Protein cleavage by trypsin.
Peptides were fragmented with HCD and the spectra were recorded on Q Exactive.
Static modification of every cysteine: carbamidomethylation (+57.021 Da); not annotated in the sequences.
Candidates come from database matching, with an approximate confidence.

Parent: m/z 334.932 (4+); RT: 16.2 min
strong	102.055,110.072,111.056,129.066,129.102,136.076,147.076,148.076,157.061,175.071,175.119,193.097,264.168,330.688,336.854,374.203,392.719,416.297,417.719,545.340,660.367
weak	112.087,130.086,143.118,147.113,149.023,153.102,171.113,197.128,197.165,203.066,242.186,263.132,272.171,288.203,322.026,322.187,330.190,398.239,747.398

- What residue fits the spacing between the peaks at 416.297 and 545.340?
  Peak-to-peak difference 129.043; matches glutamate (E), residue mass 129.043.

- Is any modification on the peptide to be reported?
  No, none to report.

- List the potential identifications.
  1. KLSSSSSDELRK, 0.99

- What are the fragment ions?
  y1 +K 147.11; y3 +LR 416.30; y4 +E 545.34; y5 +D 660.37; y5(2+) 330.69; y6 +S 747.40; y6(2+) 374.20; y7(2+) +S 417.72; b2 +KL 242.19; y1-H2O 129.10; y1-NH3 130.09; y4-H2O(2+) 264.17; b4-H2O 398.24; E immonium 102.06; R-NH3 immonium 112.09

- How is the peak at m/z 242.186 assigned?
  That peak, m/z 242.186, is b2: the first 2 residues (KL), charge 1+.